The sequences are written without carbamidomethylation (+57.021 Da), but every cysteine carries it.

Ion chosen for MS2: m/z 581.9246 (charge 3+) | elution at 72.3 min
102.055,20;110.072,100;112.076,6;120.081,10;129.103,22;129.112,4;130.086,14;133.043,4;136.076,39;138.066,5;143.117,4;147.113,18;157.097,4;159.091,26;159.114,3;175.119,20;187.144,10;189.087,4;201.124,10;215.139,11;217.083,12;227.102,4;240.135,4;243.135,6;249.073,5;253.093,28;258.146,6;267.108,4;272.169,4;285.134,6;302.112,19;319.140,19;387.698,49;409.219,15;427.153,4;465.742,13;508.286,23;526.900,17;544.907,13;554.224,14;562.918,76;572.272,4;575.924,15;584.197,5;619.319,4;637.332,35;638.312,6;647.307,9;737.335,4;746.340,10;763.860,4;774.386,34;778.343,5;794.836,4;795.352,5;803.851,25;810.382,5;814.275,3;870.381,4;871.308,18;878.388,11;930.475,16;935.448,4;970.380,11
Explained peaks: 102.055: immonium E, 110.072: immonium H, 120.081: immonium F, 129.103: int GV-CO, 129.112: immonium R, 157.097: int GV, 175.119: y1+, 189.087: int SE-CO, 217.083: int SE, 253.093: b2+, 267.108: int HE, 387.698: y6++, 409.219: y3+, 427.153: b8-H2O++, 465.742: y8++, 508.286: y4+, 554.224: b10++, 572.272: y10-NH3++, 575.924: precursor-H2O+++, 584.197: b5+, 619.319: y5-H2O+, 637.332: y5+, 638.312: y11++, 737.335: y13-H2O++, 746.340: y13++, 774.386: y6+, 794.836: y14-H2O++, 795.352: y14-NH3++, 803.851: y14++, 814.275: b7+, 871.308: b8+, 930.475: y8+, 970.380: b9+
Call: HDSEDTEGVHEVFSR
Match probability: 99%
Modifications: none; Chemical formula: C72H106N22O29; Theoretical neutral mass: 1742.7496 Da; Explained intensity: 60%; Cleavages seen: 11 of 14; From protein: Heat shock protein 105 kDa (HSPH1, Q92598); Protein positions: 408-422; Species: Homo sapiens

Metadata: The sample was prepared from Homo sapiens. Sample conditions: material: colorectal tissue, microdissected cells (FFPE); clinical group: cancer. Tandem mass spectra were obtained by HCD.